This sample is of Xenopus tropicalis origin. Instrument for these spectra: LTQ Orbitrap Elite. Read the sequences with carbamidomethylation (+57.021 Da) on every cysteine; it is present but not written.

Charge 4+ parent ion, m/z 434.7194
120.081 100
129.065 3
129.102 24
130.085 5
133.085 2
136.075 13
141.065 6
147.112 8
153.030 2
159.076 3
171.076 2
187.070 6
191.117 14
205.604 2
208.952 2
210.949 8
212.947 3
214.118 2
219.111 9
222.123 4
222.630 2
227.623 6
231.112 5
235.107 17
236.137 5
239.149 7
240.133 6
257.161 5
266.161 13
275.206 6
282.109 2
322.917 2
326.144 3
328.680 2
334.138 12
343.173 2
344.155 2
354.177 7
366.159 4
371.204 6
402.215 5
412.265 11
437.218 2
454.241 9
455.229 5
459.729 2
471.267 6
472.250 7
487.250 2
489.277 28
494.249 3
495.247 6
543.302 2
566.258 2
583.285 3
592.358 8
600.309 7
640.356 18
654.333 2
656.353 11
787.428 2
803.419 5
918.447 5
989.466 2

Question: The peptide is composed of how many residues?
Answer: 14 residues.

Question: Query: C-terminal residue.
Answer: It is lysine (K).

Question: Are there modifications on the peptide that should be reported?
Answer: Yes. Modification entry: oxidation on M11.

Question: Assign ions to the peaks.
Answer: 120.081 is b2-H2O++ | 129.102 is y1-H2O | 130.085 is y1-NH3 | 147.112 is y1 | 159.076 is internal AD-CO | 187.070 is internal AD | 191.117 is internal FA-CO | 219.111 is internal FA | 227.623 is b4-H2O++ | 239.149 is b2-H2O | 240.133 is b2-NH3 | 257.161 is b2 | 266.161 is internal HK | 275.206 is y2 | 326.144 is internal QNT-H2O | 328.680 is y5++ | 334.138 is internal FAD | 344.155 is internal QNT | 354.177 is b3-NH3 | 371.204 is b3 | 402.215 is y6++ | 412.265 is y3 | 454.241 is b4-H2O | 455.229 is b4-NH3 | 459.729 is y7++ | 472.250 is b4 | 495.247 is y8++ | 583.285 is b5-NH3 | 592.358 is y5-CH4SO | 600.309 is b5 | 656.353 is y5 | 803.419 is y6 | 918.447 is y7

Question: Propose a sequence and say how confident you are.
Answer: KQNTQFADFPM[+15.9949]HKK (prob. 98%)

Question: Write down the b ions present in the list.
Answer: b2, b3, b4 and b5.